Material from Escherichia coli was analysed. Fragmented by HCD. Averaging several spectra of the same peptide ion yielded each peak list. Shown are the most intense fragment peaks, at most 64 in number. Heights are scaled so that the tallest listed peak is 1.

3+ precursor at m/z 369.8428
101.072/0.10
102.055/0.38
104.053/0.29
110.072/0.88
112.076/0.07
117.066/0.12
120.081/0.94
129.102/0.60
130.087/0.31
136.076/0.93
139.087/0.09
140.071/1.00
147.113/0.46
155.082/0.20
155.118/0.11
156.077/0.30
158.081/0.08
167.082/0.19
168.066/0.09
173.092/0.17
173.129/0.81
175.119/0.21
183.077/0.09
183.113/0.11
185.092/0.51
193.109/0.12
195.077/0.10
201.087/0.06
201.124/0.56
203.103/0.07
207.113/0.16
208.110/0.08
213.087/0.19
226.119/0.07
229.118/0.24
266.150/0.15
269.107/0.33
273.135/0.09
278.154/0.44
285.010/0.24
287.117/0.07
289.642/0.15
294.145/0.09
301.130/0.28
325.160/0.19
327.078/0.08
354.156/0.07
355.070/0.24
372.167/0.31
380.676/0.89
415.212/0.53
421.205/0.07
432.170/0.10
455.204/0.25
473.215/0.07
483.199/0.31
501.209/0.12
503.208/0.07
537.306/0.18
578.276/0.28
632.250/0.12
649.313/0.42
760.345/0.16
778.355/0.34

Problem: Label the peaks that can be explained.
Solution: {"y1": 147.11, "y2": 278.15, "y3": 415.21, "y3++": 208.11, "y4": 578.28, "y4++": 289.64, "y5": 649.31, "y5++": 325.16, "y6": 778.36, "y1-H2O": 129.10, "y1-NH3": 130.09, "y6-H2O": 760.35, "y6-H2O++": 380.68, "b2-H2O": 213.09, "a1": 102.06, "a2": 203.10, "int(EA-CO)": 173.09, "int(TV-CO)": 173.13, "int(EA-H2O)": 183.08, "int(TV-H2O)": 183.11, "int(EA)": 201.09, "int(TV)": 201.12, "int(VE)": 229.12, "int(HM)": 269.11, "int(YH-CO)": 273.14, "int(YH)": 301.13, "int(AYH)": 372.17, "int(YHM)": 432.17, "int(EAYH)": 501.21, "int(AYHM)": 503.21, "immonium M": 104.05, "immonium H": 110.07, "immonium Y": 136.08}

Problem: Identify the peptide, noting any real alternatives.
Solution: ETVEAYHMK
Estimated confidence: 99%

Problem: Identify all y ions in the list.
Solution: y1, y2, y3, y4, y5 and y6.

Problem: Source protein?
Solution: UTP--glucose-1-phosphate uridylyltransferase (galU, P0AEP3), residues 252 to 260.

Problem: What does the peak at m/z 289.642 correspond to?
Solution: m/z 289.642 is due to y4++, that is, the last 4 residues (YHMK), charge 2+.